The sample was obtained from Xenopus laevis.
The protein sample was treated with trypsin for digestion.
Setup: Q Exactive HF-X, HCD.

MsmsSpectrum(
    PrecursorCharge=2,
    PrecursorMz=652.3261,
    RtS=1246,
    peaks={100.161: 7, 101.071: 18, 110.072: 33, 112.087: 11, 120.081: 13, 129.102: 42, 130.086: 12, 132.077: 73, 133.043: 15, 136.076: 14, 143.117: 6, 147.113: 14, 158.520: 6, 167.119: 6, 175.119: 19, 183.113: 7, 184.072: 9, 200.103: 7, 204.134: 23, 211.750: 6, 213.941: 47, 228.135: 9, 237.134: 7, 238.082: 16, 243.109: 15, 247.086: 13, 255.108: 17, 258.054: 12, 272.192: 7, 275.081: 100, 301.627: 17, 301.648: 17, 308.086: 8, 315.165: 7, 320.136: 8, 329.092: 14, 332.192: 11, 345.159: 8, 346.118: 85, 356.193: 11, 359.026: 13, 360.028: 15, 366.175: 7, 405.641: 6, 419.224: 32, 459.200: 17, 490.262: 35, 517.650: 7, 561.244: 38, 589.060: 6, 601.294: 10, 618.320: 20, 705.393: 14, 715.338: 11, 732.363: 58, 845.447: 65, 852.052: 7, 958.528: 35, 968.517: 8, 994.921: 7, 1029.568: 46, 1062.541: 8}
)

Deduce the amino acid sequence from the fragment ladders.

For the precursor at m/z 652.3261 in charge state 2+, the neutral mass is 1302.638 Da.

y series (read from the C-terminus; start 19.018, water plus a proton):
y1 147.113: +128.095 = K
y2 204.134: +57.021 = G
y3 332.192: +128.058 = Q
y4 419.224: +87.032 = S
y5 490.262: +71.038 = A
y6 618.320: +128.058 = Q
y7 732.363: +114.043 = N
y8 845.447: +113.084 = L/I
y9 958.528: +113.081 = L/I
y10 1029.568: +71.040 = A
Gap from the last y ion to MH+: 274.08 = a gap that fits C(+57.02) + N (order open)

b series, read from the N-terminus, starting from a proton (1.007):
b2 275.081: +274.074 = a gap that fits C(+57.02) + N (order open)
b3 346.118: +71.037 = A
b4 459.200: +113.082 = L/I

Reading, N- to C-terminus: <274.074>ALLNQASQGK (unresolved stretches are given as masses). Any L could be I.

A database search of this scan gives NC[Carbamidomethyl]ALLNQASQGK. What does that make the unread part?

NC[Carbamidomethyl] weighs 274.074, for the gap of 274.074.
The whole peptide comes to 1302.635 Da, against 1302.638 measured.

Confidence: confident, 99%
Fragment annotation: 101.071: imm(Q) | 129.102: y1-H2O | 130.086: y1-NH3 | 133.043: imm(C(cam)) | 147.113: y1 | 200.103: internal-QA | 204.134: y2 | 228.135: internal-LN | 243.109: internal-NQ | 247.086: a2 | 258.054: b2-NH3 | 275.081: b2 | 315.165: y3-NH3 | 329.092: b3-NH3 | 332.192: y3 | 345.159: internal-C[Carbamidomethyl]AL | 346.118: b3 | 356.193: internal-LNQ | 419.224: y4 | 459.200: b4 | 490.262: y5 | 601.294: y6-NH3 | 618.320: y6 | 715.338: y7-NH3 | 732.363: y7 | 845.447: y8 | 958.528: y9 | 1029.568: y10